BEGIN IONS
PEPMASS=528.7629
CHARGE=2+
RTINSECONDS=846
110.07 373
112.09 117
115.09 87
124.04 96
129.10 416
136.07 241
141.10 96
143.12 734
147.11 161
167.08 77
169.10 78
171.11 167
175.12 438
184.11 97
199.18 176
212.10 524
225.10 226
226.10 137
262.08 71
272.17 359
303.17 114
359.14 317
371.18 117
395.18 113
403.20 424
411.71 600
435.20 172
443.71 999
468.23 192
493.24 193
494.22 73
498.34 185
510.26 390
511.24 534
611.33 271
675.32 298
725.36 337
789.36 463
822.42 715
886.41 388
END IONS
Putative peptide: AVPNM[Oxidation]PQQR (confidence 0.99)
Modified residues: oxidation on M5
Formula: C43H73N15O14S
Mass error: -6.6 ppm
Explained intensity: 54%
Protein: Ataxin-2 (ATXN2, Q99700)
Precursor neutral mass: 1055.511 Da
Residues whose order the peaks leave open: A1-V2, M5-Q7
What each peak is: 175.12 y1; 303.17 y2; 675.32 y5; 789.36 y6; 395.18 y6++; 886.41 y7; 443.71 y7++; 171.11 b2; 611.33 y5-CH4SO; 725.36 y6-CH4SO; 822.42 y7-CH4SO; 411.71 y7-CH4SO++; 435.20 y7-NH3++; 143.12 a2; 359.14 internal-PNM[Oxidation]; 112.09 immonium R-NH3

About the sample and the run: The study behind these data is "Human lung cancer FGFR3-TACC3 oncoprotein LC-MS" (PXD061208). The sample material stems from Homo sapiens. Experimental condition: strain: A549; material: cell lysate immunoprecipitate; extract: anti-FLAG immunoprecipitation. Enzyme: trypsin. The mass spectrometer used was Orbitrap Exploris 480, with HCD as the fragmentation method.